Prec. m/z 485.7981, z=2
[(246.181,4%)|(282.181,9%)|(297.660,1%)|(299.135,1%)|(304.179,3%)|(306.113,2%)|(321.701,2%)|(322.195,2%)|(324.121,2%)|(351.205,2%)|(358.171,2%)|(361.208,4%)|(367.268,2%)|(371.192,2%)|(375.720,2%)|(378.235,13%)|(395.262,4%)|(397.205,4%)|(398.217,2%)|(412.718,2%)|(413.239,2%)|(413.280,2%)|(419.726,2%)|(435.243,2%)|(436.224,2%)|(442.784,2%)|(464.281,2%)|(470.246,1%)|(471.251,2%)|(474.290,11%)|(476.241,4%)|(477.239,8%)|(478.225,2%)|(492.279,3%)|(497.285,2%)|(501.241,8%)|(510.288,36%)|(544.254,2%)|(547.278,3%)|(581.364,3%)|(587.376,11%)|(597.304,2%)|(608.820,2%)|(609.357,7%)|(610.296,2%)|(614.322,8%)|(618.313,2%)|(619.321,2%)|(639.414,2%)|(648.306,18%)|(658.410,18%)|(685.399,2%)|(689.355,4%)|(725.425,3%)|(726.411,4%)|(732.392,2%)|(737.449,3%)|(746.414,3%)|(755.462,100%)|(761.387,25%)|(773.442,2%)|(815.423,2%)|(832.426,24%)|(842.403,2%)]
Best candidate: SKPAIIDVK - almost certain, 99%
Mods: none; Molecular formula: C44H79N11O13; Error: -4.4 ppm; Intensity explained: 55%; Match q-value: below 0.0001; Protein match: Signal recognition particle protein (ffh, A0A444VSZ6); Residues: 385-393; Measured neutral mass: 969.582 Da
Interpreted peaks: y2 (246.181) | internal PAI (282.181) | y3 (361.208) | y7^2+ (378.235) | internal PAII (395.262) | internal AIID (413.239) | y4 (474.290) | internal PAIID (510.288) | y5 (587.376) | internal PAIIDV (609.357) | y6 (658.410) | b7 (725.425) | y7-H2O (737.449) | y7 (755.462)

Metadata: Material from Flavobacterium sp. F52 was analysed. Sample conditions: material: whole cells; medium: minimal A medium with glucose. Digest: trypsin. MS/MS acquired on Orbitrap Fusion.